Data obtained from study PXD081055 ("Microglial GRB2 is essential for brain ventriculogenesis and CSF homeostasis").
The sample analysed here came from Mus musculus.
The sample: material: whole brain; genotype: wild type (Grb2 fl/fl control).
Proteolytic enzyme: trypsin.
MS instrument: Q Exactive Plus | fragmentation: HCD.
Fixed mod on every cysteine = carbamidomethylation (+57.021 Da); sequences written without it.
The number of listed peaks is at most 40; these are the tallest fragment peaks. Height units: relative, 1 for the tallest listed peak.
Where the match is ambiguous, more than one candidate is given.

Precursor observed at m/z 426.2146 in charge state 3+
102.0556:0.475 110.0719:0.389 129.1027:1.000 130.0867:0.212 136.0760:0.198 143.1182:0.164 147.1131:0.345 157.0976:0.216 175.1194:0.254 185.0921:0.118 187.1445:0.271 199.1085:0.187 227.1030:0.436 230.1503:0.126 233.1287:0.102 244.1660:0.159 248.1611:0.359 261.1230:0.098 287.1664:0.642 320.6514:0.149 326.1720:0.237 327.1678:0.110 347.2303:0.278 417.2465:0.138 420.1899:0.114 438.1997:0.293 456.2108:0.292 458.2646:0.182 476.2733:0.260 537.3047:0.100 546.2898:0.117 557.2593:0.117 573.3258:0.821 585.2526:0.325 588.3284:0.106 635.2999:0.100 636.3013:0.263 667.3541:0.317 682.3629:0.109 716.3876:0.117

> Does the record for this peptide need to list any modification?
No, nothing to report.

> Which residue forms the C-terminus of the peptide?
Lysine, K.

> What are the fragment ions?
{"147.1131": "y1 +K", "248.1611": "y2 +T", "347.2303": "y3 +V", "476.2733": "y4 +E", "573.3258": "y5 +P", "287.1664": "y5++", "129.1027": "y1-H2O", "130.0867": "y1-NH3", "230.1503": "y2-H2O", "458.2646": "y4-H2O", "327.1678": "b3-H2O", "456.2108": "b4-H2O", "585.2526": "b5-H2O", "102.0556": "a1", "199.1085": "internal-TP", "227.1030": "internal-PE", "326.1720": "internal-PEV"}

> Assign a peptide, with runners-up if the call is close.
ESKEETPEVTK
ID confidence: 99%